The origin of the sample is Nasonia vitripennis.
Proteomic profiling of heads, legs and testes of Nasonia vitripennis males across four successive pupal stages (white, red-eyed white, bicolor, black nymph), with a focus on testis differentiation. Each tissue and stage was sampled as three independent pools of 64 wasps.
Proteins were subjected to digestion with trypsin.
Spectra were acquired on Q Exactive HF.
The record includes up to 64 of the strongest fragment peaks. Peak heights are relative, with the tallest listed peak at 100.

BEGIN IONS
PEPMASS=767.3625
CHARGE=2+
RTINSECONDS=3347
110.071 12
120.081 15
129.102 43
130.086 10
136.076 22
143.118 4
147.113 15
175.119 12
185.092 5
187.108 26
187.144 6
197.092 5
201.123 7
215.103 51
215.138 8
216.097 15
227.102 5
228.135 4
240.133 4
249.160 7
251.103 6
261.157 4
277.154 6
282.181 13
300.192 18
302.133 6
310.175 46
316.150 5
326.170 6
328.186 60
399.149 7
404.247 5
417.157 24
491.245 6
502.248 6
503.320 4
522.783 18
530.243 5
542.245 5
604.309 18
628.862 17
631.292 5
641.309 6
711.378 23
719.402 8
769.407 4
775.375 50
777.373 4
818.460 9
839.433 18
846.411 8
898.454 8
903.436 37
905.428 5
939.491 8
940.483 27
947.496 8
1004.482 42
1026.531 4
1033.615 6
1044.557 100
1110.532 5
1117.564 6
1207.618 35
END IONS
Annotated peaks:
y1 +R 175.119
y7 775.375
y8 +A 846.411
y9 +G 903.436
y10 +T 1004.482
y11 +I 1117.564
b2 +DV 215.103
b3 +S 302.133
b4 +D 417.157
b5 +I 530.243
b6 +T 631.292
y7-CH4SO 711.378
y9-CH4SO 839.433
y10-CH4SO 940.483
b2-H2O 197.092
b4-H2O 399.149
a2 187.108
a5 502.248
internal-LGG 228.135
internal-SDI 316.150
Proposed peptide: DVSDITGAPEM[Oxidation]LGGR (99%)
Intensity explained: 37%
Bond coverage: 8 of 14
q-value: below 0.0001
From protein: Bifunctional purine biosynthesis protein ATIC (100116524, A0A7M7IVY6)
Protein positions: 51-65
Residues the ladder does not order: D1-V2, P9-G14